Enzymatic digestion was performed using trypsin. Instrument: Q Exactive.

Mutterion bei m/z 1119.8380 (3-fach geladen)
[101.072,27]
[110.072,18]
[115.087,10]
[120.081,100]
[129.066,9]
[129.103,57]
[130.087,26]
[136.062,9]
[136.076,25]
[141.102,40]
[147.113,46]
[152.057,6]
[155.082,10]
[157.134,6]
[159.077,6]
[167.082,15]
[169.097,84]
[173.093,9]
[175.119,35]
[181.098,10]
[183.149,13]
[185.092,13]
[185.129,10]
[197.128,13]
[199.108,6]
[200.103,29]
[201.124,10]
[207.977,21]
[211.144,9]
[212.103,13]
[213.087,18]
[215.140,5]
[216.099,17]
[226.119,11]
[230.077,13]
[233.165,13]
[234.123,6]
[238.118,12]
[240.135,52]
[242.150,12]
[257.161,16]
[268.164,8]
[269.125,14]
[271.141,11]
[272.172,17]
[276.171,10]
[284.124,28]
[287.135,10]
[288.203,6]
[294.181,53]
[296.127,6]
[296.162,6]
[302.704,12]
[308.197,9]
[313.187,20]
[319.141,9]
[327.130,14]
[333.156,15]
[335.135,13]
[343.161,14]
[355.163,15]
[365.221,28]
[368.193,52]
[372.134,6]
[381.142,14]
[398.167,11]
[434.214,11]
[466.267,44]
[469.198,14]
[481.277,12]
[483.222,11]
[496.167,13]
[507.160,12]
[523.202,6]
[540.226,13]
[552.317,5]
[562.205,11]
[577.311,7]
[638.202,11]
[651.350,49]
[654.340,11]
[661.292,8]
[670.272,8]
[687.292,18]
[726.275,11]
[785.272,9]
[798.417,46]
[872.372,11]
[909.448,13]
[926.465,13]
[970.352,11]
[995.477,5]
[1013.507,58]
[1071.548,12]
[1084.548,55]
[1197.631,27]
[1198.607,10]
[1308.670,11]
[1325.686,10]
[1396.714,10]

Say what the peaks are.
- 101.072: Imm-Q
- 120.081: Imm-F
- 129.103: y1-H2O+
- 130.087: y1-NH3+
- 136.076: Imm-Y
- 141.102: a2+
- 147.113: y1+
- 155.082: TA-H2O internal
- 157.134: LA-CO internal
- 159.077: AS internal
- 169.097: b2+
- 173.093: TA internal
- 185.092: DP-CO internal
- 185.129: LA internal
- 200.103: AQ internal
- 213.087: DP internal
- 216.099: SQ internal
- 230.077: ND internal
- 238.118: b3-H3PO4+
- 240.135: PAA internal
- 242.150: QL internal
- 269.125: ASQ-H2O internal
- 271.141: AAQ internal
- 276.171: y2-H2O+
- 284.124: DPA internal
- 287.135: ASQ internal
- 294.181: y2+
- 313.187: AQL internal
- 319.141: GNF internal
- 327.130: NDP internal
- 333.156: FGQ internal
- 335.135: YGN internal
- 343.161: IND internal
- 355.163: DPAA internal
- 365.221: y3+
- 368.193: PAAQ internal
- 398.167: NDPA internal
- 466.267: y4+
- 481.277: PAAQL internal
- 507.160: b5+
- 540.226: b6-H3PO4+
- 552.317: PAAQLA internal
- 638.202: b6+
- 651.350: y6+
- 654.340: y12-H2O++
- 687.292: b7-H3PO4+
- 785.272: b7+
- 798.417: y7+
- 872.372: b9-H3PO4+
- 909.448: y8-NH3+
- 926.465: y8+
- 970.352: b9+
- 1013.507: y9+
- 1084.548: y10+
- 1197.631: y11+
- 1308.670: y12-NH3+
- 1325.686: y12+
- 1396.714: y13+

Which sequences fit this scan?
- APS(+79.97)GNMFGQYGNFINDPAAQLASQFGQTAFK (99%)